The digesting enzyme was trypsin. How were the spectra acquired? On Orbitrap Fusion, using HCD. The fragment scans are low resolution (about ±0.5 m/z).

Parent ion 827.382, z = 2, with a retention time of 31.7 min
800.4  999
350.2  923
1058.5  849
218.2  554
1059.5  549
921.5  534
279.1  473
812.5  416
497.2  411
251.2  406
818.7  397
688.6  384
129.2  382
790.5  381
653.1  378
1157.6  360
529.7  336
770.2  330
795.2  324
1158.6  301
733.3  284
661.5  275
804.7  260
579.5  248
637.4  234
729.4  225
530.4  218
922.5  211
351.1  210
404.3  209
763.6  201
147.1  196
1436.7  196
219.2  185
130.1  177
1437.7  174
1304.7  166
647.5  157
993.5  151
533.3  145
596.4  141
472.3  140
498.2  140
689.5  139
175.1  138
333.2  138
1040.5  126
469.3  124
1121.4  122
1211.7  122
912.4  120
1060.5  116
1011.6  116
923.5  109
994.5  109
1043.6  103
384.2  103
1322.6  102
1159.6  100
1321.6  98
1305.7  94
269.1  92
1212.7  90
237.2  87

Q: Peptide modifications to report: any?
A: Negative.

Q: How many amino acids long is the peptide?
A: Length: 14 residues.

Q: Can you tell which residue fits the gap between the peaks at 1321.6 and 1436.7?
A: Observed 115.1, residue mass 115.0, matched to aspartate (D).

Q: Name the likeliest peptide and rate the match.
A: DYAFVHMEKEADAK
ID confidence: firm
Alternative assignments: n/a

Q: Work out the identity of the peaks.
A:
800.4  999 ?
350.2  923 b3
1058.5  849 y9
218.2  554 y2
1059.5  549 y9 iso1
921.5  534 y8
279.1  473 b2
812.5  416 ?
497.2  411 b4
251.2  406 a2
818.7  397 parent-H2O++
688.6  384 y12++
129.2  382 y1-H2O
790.5  381 y7
653.1  378 y11++
1157.6  360 y10
529.7  336 y9++
770.2  330 y13++
795.2  324 ?
1158.6  301 y10 iso1
733.3  284 b6
661.5  275 y6
804.7  260 ?
579.5  248 y10++
637.4  234 ?
729.4  225 ?
530.4  218 ?
922.5  211 y8 iso1
351.1  210 b3 iso1
404.3  209 y4
763.6  201 ?
147.1  196 y1
1436.7  196 b12
219.2  185 ?
130.1  177 ?
1437.7  174 b12 iso1
1304.7  166 y11
647.5  157 ?
993.5  151 b8
533.3  145 y5
596.4  141 b5
472.3  140 ?
498.2  140 b4 iso1
689.5  139 ?
175.1  138 ?
333.2  138 y3
1040.5  126 y9-H2O
469.3  124 a4
1121.4  122 ?
1211.7  122 ?
912.4  120 ?
1060.5  116 ?
1011.6  116 ?
923.5  109 ?
994.5  109 b8 iso1
1043.6  103 ?
384.2  103 ?
1322.6  102 b11 iso1
1159.6  100 ?
1321.6  98 b11
1305.7  94 y11 iso1
269.1  92 ?
1212.7  90 ?
237.2  87 ?

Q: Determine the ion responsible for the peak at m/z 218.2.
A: The identity of the m/z 218.2 peak is y2: the last 2 residues (AK), charge 1+.

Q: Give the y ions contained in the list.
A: y1, y2, y3, y4, y5, y6, y7, y8, y9, y10, y11, y12 and y13.

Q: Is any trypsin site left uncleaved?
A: Yes, 1; the enzyme did not cut after K9.

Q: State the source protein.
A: RNA-binding protein 14 (RBM14, Q96PK6), residues 113 to 126.